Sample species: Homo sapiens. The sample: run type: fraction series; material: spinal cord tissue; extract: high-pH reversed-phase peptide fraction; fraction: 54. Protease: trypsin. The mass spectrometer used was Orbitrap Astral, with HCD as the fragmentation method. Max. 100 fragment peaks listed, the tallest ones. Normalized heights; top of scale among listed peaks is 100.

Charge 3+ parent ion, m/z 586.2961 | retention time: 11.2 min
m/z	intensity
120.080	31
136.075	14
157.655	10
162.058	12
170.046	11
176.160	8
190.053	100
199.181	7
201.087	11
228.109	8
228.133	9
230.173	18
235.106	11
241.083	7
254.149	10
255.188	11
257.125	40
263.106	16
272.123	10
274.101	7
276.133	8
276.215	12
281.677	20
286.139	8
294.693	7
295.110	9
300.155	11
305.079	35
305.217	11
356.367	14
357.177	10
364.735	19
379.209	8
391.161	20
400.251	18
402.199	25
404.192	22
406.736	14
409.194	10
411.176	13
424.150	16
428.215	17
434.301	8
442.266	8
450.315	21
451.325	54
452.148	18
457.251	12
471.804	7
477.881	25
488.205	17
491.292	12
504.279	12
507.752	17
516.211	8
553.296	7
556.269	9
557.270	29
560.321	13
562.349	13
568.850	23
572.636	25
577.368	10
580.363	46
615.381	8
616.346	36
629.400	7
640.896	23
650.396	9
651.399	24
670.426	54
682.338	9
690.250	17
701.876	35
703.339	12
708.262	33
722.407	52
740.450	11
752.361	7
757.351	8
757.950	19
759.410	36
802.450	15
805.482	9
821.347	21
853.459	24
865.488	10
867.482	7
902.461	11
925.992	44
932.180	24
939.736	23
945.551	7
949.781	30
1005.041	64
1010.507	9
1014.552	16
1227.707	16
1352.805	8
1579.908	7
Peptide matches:
1) [Acetyl]-M[Oxidation]DFQQLADVAEK[TMTpro] - firm, 99%
Calculated mass: 1755.8674 Da
Precursor error: -0.5 ppm
Share of listed intensity explained: 31%
Cleavages seen: 9 of 11
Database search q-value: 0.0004
Protein: Maturin (MTURN, Q8N3F0)
Residues: 1-12
Organism: Homo sapiens
Precursor neutral mass: 1755.866 Da
Labelled peaks: 120.080 immonium F | 162.058 a1 | 190.053 b1 | 241.083 b2-64 | 281.677 y2-18^2 | 286.139 ADV internal | 300.155 LAD internal | 305.079 b2 | 357.177 ADVA internal | 391.161 DFQ internal | 404.192 FQQ internal | 424.150 a3 | 428.215 QLAD internal | 451.325 y1 | 452.148 b3 | 516.211 b4-64 | 562.349 y2-18 | 580.363 y2 | 651.399 y3 | 690.250 b5-18 | 708.262 b5 | 757.351 b6-64 | 821.347 b6 | 865.488 y5